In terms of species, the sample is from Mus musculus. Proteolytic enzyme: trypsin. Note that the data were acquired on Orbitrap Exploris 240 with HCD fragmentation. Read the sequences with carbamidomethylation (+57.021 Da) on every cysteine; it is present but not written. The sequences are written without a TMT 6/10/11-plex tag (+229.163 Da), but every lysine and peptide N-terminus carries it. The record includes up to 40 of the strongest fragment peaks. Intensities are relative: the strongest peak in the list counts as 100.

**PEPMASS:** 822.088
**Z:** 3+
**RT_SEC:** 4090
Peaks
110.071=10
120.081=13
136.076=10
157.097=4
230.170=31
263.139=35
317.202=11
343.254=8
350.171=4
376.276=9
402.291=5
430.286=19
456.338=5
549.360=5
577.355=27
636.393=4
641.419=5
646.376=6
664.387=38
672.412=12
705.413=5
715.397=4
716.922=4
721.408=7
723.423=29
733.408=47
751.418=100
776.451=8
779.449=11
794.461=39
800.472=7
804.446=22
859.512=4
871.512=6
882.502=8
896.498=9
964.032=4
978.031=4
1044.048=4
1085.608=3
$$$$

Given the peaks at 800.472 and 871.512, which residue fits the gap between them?
The two peaks differ by 71.040; this matches alanine (A), residue mass 71.037.

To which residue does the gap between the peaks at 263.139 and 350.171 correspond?
The interval measures 87.032 and matches serine (S), residue mass 87.032.

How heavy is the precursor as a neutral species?
Take the m/z, subtract 1.00728, multiply what remains by 3, and you get 2463.242 Da.

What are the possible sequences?
* LLTDQAVDKDSFYCSPF [99%]

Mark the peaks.
y2 263.139
whole tag 230.170
imm(F) 120.081
b4 672.412
b10++ 779.449
imm(Y) 136.076
b12++ 896.498
b1 343.254
b5 800.472
b6 871.512
b2 456.338
y3 350.171
b13++ 978.031
b8 1085.608